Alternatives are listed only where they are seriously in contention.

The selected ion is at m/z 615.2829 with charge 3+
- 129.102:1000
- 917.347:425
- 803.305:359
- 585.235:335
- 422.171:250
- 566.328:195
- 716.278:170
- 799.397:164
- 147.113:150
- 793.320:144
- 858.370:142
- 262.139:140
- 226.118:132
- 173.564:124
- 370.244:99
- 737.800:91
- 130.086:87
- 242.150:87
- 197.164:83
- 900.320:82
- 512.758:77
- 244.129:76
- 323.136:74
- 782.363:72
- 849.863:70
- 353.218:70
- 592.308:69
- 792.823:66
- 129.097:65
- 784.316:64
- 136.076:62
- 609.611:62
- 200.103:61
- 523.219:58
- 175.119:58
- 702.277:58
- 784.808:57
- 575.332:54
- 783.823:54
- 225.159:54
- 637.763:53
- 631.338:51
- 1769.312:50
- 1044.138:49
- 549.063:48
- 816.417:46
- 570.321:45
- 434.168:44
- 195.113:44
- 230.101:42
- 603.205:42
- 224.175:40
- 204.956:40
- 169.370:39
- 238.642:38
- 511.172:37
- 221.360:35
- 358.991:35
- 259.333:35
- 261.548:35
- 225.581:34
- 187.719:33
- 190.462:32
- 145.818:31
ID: KLQAENDKNSMYC(+57.02)DK (near certain)
Error: +1.5 ppm
Explained intensity: 71%
Bonds covered: 12 of 14
Precursor neutral mass: 1842.827 Da
Fragment ions: 129.102 y1-H2O, 130.086 y1-NH3, 136.076 imm Y, 147.113 y1, 200.103 int. QA, 224.175 b2-H2O, 225.159 b2-NH3, 242.150 int. LQ, 244.129 y2-H2O, 262.139 y2, 353.218 b3-NH3, 370.244 b3, 422.171 y3, 512.758 b9-NH3++, 523.219 y8++, 570.321 b5, 585.235 y4, 609.611 prec-NH3+++, 637.763 y10++, 702.277 y11++, 716.278 y5, 737.800 y12++, 782.363 b7-NH3, 792.823 y13-H2O++, 793.320 y13-NH3++, 799.397 b7, 803.305 y6, 849.863 y14-NH3++, 858.370 y14++, 900.320 y7-NH3, 917.347 y7

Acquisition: Protease for the digest: trypsin. Recorded on Orbitrap Fusion.